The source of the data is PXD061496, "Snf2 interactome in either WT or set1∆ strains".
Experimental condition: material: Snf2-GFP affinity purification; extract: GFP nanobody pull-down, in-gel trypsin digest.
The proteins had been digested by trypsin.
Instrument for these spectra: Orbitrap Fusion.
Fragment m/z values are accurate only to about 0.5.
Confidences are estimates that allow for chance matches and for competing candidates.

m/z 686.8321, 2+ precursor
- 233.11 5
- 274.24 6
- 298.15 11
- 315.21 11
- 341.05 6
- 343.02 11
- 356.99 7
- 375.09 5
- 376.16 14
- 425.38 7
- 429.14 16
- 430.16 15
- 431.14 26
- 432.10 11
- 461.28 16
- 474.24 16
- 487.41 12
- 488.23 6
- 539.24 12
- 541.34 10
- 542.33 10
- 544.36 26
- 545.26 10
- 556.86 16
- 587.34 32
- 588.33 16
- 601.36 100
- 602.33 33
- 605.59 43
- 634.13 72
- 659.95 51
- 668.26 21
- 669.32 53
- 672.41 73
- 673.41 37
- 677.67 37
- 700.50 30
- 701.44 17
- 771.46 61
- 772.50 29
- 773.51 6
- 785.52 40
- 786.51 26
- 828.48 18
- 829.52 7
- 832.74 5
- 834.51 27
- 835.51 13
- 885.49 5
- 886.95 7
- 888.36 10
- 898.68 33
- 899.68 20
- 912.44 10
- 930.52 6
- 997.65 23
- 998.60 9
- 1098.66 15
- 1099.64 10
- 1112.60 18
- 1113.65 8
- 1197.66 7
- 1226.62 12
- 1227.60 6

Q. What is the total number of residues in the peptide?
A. Number of residues: 10.

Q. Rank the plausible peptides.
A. YPDYFPEWKK
How sure: near certain, 99%

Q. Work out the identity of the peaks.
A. 461.28 = y3 | 834.51 = y6 | 997.65 = y7 | 1112.60 = y8 | 556.86 = y8^2 | 605.59 = y9^2 | 376.16 = b3 | 539.24 = b4 | 912.44 = b7 | 1098.66 = b8 | 1226.62 = b9 | 668.26 = b5-18 | 233.11 = a2 | 677.67 = parent-18^2 | 835.51 = y6 13C | 998.60 = y7 13C | 1099.64 = b8 13C | 1113.65 = y8 13C | 1227.60 = b9 13C